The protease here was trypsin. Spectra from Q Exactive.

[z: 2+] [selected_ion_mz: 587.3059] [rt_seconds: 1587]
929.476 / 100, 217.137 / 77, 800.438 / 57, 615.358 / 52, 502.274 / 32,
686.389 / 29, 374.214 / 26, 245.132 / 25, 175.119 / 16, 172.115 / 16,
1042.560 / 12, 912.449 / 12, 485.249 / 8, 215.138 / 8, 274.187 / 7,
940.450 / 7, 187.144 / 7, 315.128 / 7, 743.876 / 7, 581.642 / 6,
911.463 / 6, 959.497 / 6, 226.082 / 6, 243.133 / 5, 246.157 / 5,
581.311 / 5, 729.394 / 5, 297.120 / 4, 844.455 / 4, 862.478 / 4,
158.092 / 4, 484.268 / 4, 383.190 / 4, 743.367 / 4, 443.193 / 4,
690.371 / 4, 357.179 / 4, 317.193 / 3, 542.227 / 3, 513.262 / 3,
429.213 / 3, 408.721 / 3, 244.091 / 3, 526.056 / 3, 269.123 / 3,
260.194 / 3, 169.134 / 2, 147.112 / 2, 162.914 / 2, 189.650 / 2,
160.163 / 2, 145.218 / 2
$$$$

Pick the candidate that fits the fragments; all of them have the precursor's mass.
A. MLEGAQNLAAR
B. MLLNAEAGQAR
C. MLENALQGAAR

C, namely MLENALQGAAR. Ion matches (b and y): 7 for A, 8 for B and 11 for C.

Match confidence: 0.99
What each peak is:
- y1, 175.119
- y2, 246.157
- y3, 317.193
- y4, 374.214
- y5, 502.274
- y6, 615.358
- y7, 686.389
- y8, 800.438
- y9, 929.476
- y10, 1042.560
- b2, 245.132
- y1-NH3, 158.092
- y5-NH3, 485.249
- y9-H2O, 911.463
- y9-NH3, 912.449
- b5-NH3, 542.227
- a2, 217.137
- int(LE-CO), 215.138
- int(EN-H2O), 226.082
- int(LE), 243.133
- int(EN), 244.091
- int(ENA-H2O), 297.120
- int(ENA), 315.128
- int(LEN), 357.179